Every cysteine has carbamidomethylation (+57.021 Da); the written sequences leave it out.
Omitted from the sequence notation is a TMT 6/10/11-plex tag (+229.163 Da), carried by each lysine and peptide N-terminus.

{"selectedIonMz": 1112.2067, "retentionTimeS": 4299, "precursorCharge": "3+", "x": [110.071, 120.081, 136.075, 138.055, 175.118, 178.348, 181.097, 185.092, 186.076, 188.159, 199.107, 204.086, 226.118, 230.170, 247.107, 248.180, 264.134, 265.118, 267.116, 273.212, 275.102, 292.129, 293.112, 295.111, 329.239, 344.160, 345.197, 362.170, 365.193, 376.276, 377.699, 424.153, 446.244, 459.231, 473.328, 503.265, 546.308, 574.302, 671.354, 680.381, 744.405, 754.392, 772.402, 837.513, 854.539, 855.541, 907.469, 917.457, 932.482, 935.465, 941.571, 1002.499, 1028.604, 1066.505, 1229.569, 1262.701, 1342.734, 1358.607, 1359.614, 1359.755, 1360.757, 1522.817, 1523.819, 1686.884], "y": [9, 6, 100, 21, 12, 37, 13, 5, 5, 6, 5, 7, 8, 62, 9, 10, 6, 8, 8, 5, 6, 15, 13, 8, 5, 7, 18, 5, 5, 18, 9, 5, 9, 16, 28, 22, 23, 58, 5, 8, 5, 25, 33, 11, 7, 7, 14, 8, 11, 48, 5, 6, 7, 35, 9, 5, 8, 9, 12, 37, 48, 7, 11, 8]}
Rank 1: DTGAPTYMYEYQYYPSFSSPQRPK (secure)
Chemical formula: C148[13C]8H222N32[15N]2O45S
Error: -2.3 ppm
Explained intensity: 83%
Cleavages seen: 19 of 23
From protein: Carboxylesterase 1F (Ces1f, Q91WU0)
Protein positions: 437-460
Species: Mus musculus
Ion assignments:
- 120.081: immonium F
- 136.075: immonium Y
- 181.097: int. PT-H2O
- 185.092: int. PS
- 199.107: int. PT
- 226.118: int. PQ
- 230.170: whole tag
- 247.107: int. TY-H2O
- 264.134: int. YQ-CO
- 265.118: int. TY
- 267.116: int. YM-CO
- 275.102: int. YE-H2O
- 292.129: int. YQ
- 293.112: int. YE
- 295.111: int. YM
- 344.160: int. PTY-H2O
- 345.197: b1+
- 362.170: int. PTY
- 376.276: y1+
- 424.153: int. MYE
- 446.244: b2+
- 473.328: y2+
- 503.265: b3+
- 546.308: a4+
- 574.302: b4+
- 671.354: b5+
- 680.381: y10++
- 744.405: a6+
- 754.392: b6-H2O+
- 772.402: b6+
- 837.513: y5-NH3+
- 854.539: y5+
- 855.541: y5+ 13C
- 907.469: y13++
- 917.457: b7-H2O+
- 935.465: b7+
- 941.571: y6+
- 1028.604: y7+
- 1066.505: b8+
- 1229.569: b9+
- 1262.701: y9+
- 1342.734: y10-NH3+
- 1358.607: b10+
- 1359.614: b10+ 13C
- 1359.755: y10+
- 1360.757: y10+ 13C
- 1522.817: y11+
- 1523.819: y11+ 13C

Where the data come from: Species in the dataset: Homo sapiens and Mus musculus. Experimental condition: material: patient-derived xenograft tumor; clinical group: ER-positive breast cancer; fraction: 05. Protease for the digest: trypsin. Fragmentation was carried out by HCD, with LTQ Orbitrap as the instrument.